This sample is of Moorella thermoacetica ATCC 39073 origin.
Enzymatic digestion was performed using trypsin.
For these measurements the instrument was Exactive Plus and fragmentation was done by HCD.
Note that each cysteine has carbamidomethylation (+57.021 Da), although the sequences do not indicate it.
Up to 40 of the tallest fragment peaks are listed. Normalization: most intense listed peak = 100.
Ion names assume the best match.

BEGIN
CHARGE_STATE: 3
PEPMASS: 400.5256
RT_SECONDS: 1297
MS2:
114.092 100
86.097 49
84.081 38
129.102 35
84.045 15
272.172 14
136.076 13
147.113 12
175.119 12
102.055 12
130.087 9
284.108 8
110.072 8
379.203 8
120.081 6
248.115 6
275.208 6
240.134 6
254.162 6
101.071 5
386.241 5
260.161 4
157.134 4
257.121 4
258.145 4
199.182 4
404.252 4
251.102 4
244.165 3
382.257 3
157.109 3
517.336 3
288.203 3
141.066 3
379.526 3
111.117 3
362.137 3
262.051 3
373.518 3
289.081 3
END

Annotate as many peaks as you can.
y1 147.113, y2 275.208, y3 404.252, y4 517.336, y1-H2O 129.102, y1-NH3 130.087, y3-H2O 386.241, y6-NH3²⁺ 379.203, b3-CH4SO 362.137, Imm-E-H2O 84.045, Imm-K-NH3 84.081, Imm-L/I 86.097, Imm-Q 101.071, Imm-E 102.055, Imm-Y 136.076

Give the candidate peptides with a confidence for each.
- M[Oxidation]DYQELEKK	0.99

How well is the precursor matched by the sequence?
By calculation the m/z is 400.5253, which means an error of +0.8 ppm.